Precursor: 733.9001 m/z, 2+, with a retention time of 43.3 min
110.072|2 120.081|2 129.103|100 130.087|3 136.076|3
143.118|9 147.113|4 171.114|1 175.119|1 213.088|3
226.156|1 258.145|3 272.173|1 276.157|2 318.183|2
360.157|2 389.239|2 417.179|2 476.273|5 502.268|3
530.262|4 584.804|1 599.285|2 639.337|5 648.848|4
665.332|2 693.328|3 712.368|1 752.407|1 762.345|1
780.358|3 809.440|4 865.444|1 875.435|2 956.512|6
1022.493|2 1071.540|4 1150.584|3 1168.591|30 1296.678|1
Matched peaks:
* 120.081 = immonium F
* 129.103 = y1-H2O
* 130.087 = y1-NH3
* 136.076 = immonium Y
* 143.118 = a2
* 147.113 = y1
* 171.114 = b2
* 213.088 = internal PD
* 226.156 = internal KP
* 258.145 = y2-H2O
* 276.157 = y2
* 318.183 = internal FGL
* 360.157 = internal PDF
* 389.239 = y3
* 417.179 = internal PDFG
* 476.273 = y4
* 530.262 = internal PDFGL
* 584.804 = y10^2
* 639.337 = y5
* 648.848 = y11^2
* 693.328 = internal PDFGLY
* 809.440 = y7
* 956.512 = y8
* 1071.540 = y9
* 1150.584 = y10-H2O
* 1168.591 = y10
* 1296.678 = y11
Candidate sequences: {"GIKPDFGLYSLEK": 0.99}
Modifications: none | Precursor error: +2.7 ppm | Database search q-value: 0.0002 | Order taken from the database: G1-I2, G7-L8

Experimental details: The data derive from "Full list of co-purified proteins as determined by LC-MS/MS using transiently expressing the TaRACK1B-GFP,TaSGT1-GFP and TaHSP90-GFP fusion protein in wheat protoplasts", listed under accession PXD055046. Species of origin: Triticum aestivum. Recorded for this sample: material: protoplasts; genotype: transient expression of TaSGT1-GFP; treatment: bait TaSGT1-GFP; time: 16 h after transfection; extract: immunoprecipitation eluate. Digestion enzyme: trypsin. Dissociation method: HCD.